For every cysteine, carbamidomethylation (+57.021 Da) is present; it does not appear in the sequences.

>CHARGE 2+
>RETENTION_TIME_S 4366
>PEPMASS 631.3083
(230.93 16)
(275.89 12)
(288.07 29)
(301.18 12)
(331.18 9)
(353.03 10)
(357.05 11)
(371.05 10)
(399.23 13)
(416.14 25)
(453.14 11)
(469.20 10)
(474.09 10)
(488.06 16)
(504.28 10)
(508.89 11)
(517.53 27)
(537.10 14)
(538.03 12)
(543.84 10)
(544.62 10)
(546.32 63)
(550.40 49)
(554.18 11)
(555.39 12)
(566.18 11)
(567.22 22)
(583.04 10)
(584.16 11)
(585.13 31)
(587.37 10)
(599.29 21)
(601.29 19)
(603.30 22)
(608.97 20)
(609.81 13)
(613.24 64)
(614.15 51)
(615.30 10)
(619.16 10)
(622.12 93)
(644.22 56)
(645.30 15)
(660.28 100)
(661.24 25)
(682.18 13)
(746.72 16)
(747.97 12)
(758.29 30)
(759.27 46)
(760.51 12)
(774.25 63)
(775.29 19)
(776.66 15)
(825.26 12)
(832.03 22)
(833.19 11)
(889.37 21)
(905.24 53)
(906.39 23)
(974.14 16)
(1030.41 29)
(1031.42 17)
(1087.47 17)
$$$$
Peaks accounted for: y2 288.07 | b4 357.05 | y3 416.14 | y7++ 453.14 | b5 488.06 | y9++ 546.32 | b6-H2O 584.16 | b6-NH3 585.13 | prec-H2O++ 622.12 | y5 660.28 | y5 isotope 661.24 | b7-NH3 682.18 | y6 774.25 | y6 isotope 775.29 | y7 905.24 | y7 isotope 906.39 | b10 1087.47
Ranking:
1) GLGEMNPM(ox)QLR	likely, 80%
2) GLGEM(ox)NPMQLR	long shot, 20%
From protein: DNA topoisomerase 4 subunit B (parE, P20083)
Organism: Escherichia coli

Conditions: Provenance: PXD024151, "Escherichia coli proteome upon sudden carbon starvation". The sample was prepared from Escherichia coli. Sample details: material: cells. Digest: trypsin. Instrument: LTQ Orbitrap Elite, CID. Fragment masses are of low resolution, good to about 0.5 m/z.